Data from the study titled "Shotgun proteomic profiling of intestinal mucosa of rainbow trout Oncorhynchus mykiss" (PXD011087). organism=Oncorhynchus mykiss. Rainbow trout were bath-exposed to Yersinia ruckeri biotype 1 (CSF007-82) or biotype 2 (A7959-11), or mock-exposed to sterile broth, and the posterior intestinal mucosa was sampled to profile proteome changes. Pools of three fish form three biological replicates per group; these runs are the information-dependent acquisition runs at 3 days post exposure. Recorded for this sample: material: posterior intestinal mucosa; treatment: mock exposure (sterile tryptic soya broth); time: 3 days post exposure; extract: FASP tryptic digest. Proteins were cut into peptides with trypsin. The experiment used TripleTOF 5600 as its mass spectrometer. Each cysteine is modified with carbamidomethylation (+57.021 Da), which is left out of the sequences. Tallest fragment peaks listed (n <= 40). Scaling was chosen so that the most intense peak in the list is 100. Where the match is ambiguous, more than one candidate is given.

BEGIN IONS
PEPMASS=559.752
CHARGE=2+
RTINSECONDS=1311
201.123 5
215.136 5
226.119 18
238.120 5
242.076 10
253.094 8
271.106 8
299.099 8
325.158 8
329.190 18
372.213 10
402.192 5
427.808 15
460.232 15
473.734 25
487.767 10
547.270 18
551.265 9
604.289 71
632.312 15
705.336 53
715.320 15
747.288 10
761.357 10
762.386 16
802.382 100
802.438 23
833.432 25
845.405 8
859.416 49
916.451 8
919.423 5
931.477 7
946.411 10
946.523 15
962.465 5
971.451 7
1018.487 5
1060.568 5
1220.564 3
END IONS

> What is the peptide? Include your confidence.
GDSGPTGSMGPR, confident, 99%

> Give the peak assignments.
[(329.190, "y3 +GPR"), (460.232, "y4 +M"), (547.270, "y5 +S"), (604.289, "y6 +G"), (705.336, "y7 +T"), (802.382, "y8 +P"), (859.416, "y9 +G"), (242.076, "b3-H2O"), (299.099, "b4-H2O")]

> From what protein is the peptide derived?
Collagen alpha-1(XII) chain (GSONMT00009192001, A0A060XAB2), residues 2779 to 2790 (not unique: other genes encoding it, 2).